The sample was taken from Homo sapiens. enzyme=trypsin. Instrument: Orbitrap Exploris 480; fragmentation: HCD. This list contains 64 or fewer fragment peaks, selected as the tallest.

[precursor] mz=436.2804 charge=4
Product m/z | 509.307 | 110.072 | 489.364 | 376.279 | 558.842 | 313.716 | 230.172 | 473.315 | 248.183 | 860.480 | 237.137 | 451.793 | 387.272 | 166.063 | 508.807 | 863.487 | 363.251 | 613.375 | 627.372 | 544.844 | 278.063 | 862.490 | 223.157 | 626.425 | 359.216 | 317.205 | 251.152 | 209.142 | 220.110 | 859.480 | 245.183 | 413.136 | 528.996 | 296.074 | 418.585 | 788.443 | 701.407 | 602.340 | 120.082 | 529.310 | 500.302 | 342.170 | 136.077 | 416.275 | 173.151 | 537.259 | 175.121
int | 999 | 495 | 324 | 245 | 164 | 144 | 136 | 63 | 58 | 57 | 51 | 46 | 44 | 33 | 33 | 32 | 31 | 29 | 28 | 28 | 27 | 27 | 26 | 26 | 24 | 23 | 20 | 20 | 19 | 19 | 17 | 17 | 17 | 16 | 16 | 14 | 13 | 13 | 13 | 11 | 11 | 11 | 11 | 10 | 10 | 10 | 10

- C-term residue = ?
  It is lysine (K).

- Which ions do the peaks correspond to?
  y1 +K(tmt) 376.279 | y2 +L 489.364 | y2++ 245.183 | y3 +H 626.425 | y3++ 313.716 | y4++ +V 363.251 | b1 +(tmt)-S 317.205 | b2 +V 416.275 | b3++ +K(tmt) 387.272 | b4++ +E 451.793 | b5++ +D 509.307 | b6++ +V 558.842 | b7++ +H 627.372 | b7+++ 418.585 | b5-H2O++ 500.302 | internal-VH-CO 209.142 | internal-HL-CO 223.157 | internal-VH 237.137 | internal-HL 251.152 | internal-K(tmt)ED 602.340 | internal-VK(tmt)ED 701.407 | H immonium 110.072 | cleaved tag 230.172

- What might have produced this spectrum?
  (tmt)-SVK(tmt)EDVHLK(tmt), 0.99

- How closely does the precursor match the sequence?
  Compared with the calculated m/z (436.2749), the error amounts to +12.5 ppm.

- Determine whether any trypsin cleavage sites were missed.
  Uncut after K3; total 1.

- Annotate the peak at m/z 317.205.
  Identity of m/z 317.205: b1 - the first residue (S), charge 1+.

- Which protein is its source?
  Eukaryotic translation initiation factor 4 gamma 3 (EIF4G3, O43432), residues 719 to 727.